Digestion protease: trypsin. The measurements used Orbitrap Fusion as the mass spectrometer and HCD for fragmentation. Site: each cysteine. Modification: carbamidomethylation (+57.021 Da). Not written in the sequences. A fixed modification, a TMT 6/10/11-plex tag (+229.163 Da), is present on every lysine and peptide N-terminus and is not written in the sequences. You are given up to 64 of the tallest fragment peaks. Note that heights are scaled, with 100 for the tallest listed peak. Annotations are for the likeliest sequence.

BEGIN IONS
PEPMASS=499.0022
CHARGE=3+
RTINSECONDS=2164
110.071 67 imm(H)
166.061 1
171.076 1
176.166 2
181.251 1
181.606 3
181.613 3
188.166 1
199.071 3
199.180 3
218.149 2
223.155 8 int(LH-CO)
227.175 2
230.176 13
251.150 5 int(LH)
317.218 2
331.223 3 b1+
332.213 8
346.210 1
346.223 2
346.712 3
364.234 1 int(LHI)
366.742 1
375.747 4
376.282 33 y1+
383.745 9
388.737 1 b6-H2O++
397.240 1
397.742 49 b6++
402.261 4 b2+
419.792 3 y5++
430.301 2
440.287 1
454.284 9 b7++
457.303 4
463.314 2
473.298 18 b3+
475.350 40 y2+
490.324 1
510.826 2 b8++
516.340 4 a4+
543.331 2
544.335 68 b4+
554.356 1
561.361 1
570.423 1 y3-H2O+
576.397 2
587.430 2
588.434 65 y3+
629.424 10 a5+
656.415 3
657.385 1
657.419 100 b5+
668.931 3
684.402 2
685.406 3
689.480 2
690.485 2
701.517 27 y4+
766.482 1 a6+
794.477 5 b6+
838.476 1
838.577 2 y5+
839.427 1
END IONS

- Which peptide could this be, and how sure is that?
  TAAALHILVK, probability 0.99

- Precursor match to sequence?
  Against the calculated m/z of 498.9973, the error is +9.9 ppm.

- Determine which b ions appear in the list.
  b1, b2, b3, b4, b5, b6, b7 and b8.

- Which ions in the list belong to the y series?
  y1, y2, y3, y4 and y5.